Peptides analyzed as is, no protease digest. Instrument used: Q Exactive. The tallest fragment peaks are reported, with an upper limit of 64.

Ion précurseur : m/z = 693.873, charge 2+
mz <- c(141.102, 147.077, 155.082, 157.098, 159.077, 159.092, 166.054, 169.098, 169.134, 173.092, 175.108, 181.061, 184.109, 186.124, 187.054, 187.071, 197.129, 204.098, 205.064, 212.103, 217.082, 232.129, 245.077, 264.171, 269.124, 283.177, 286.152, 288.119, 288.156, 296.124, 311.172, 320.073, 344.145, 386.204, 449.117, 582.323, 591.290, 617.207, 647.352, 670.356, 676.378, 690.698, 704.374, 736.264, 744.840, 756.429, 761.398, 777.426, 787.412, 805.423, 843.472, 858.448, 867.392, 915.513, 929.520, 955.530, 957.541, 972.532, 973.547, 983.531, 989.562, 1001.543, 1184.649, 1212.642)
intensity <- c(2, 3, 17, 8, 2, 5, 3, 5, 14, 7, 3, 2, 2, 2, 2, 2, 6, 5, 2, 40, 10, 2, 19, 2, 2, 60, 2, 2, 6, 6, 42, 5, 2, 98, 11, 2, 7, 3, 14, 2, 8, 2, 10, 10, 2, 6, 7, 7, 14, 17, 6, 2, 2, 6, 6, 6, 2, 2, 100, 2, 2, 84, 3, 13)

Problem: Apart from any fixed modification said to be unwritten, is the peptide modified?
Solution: None to report.

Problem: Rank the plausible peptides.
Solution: ERASFITPVPGGVG
Chance of being right: 0.99
Runners-up: none in contention

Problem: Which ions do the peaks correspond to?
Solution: 175.108 y2; 232.129 y3; 386.204 y5; 582.323 y7; 286.152 b2; 591.290 b5; 704.374 b6; 805.423 b7; 1001.543 b9; 1212.642 b12; 157.098 y2-H2O; 269.124 b2-NH3; 787.412 b7-H2O; 983.531 b9-H2O; 647.352 b13-H2O++; 676.378 a6; 777.426 a7; 973.547 a9; 1184.649 a12; 212.103 int PGG; 311.172 int VPGG

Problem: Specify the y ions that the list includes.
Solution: y2, y3, y5 and y7.

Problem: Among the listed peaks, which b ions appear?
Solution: b2, b5, b6, b7, b9 and b12.

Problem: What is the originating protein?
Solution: C-1-tetrahydrofolate synthase, cytoplasmic (Mthfd1, Q922D8, Mus musculus), residues 263 to 276.

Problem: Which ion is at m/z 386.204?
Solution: The ion y5 accounts for m/z 386.204: the last 5 residues (PGGVG), charge 1+.